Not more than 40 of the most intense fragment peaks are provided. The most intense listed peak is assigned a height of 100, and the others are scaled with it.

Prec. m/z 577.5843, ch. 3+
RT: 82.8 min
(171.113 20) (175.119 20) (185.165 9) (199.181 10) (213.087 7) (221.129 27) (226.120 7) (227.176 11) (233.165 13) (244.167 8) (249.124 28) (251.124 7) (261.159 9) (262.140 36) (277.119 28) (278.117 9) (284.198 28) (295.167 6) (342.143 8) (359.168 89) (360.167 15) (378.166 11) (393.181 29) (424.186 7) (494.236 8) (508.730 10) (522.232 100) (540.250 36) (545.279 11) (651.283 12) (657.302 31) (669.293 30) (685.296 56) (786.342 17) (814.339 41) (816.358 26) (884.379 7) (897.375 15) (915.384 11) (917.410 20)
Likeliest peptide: RSDYYETFEFMDK - almost certain
Modifications: none; Chemical formula: C78H107N17O26S; Calculated monoisotopic mass: 1729.7294 Da; Mass error: +1.0 ppm; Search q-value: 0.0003; Source protein: Isocitrate dehydrogenase [NADP] (692823, Q2F681); Residues: 385-397; Stretches of unproven order: R1-D3, D12-K13
Identified fragments:
y2+	262.140
y3+	393.181
y4+	540.250
y5+	669.293
y6+	816.358
y7+	917.410
b3+	359.168
b4+	522.232
b5+	685.296
b6+	814.339
b7+	915.384
y5-H2O+	651.283
b3-NH3+	342.143
b7-H2O+	897.375
a4+	494.236
a5+	657.302
a6+	786.342
int(TF-CO)	221.129
int(TF)	249.124
int(FE)	277.119
int(ETF)	378.166
int(FEF)	424.186

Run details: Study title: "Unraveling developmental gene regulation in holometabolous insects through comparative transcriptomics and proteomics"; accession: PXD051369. Sampled organism(s): Bombyx mori. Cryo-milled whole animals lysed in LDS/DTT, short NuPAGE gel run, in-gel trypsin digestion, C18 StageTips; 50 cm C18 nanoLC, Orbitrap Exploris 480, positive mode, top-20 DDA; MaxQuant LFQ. Sample conditions: material: whole animal; time: pupa, day 3 post-pupation; stage: pupa. The digesting enzyme was trypsin. The measurements used Orbitrap Exploris 480 as the mass spectrometer and HCD for fragmentation.